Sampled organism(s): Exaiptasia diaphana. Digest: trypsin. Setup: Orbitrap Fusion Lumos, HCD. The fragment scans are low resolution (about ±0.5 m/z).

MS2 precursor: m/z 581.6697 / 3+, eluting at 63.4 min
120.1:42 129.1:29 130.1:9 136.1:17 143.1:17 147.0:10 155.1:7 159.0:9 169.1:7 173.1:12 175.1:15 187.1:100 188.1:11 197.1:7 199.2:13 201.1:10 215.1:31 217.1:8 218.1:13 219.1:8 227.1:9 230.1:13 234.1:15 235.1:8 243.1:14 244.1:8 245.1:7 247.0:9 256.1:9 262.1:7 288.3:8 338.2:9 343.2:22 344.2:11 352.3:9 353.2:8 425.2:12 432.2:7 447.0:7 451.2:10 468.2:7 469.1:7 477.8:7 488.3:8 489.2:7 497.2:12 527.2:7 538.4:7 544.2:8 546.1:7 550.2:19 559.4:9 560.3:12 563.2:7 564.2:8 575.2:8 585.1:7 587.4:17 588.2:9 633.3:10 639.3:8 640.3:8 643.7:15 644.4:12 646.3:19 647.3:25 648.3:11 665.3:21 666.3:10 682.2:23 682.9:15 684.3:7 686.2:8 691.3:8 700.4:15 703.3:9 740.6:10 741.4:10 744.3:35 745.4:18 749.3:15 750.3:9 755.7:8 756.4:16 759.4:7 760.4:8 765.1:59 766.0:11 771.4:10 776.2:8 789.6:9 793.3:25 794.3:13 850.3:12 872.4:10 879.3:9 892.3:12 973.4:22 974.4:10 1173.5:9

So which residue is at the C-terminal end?
Lysine, written K.

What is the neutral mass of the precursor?
1741.987 Da, which is the difference m/z − 1.00728 multiplied by 3.

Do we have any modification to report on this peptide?
No, nothing to report.

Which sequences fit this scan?
TIELLSITKPSINDAK
Assignment confidence: very strong

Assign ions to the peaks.
y1 147.0 | y2 218.1 | y4 447.0 | y5 560.3 | y6 647.3 | y7 744.3 | y8 872.4 | y9 973.4 | y11 1173.5 | y11^2 587.4 | y13^2 700.4 | y14^2 765.1 | b2 215.1 | y2-17 201.1 | b2-18 197.1 | b6-18 639.3 | a2 187.1 | y6+i 648.3 | y7+i 745.4 | y9+i 974.4

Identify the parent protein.
Neural cell adhesion molecule 1-like (A0A913XXA0), residues 388 to 403.

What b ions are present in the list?
b2.

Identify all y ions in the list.
y1, y2, y4, y5, y6, y7, y8, y9, y11, y13 and y14.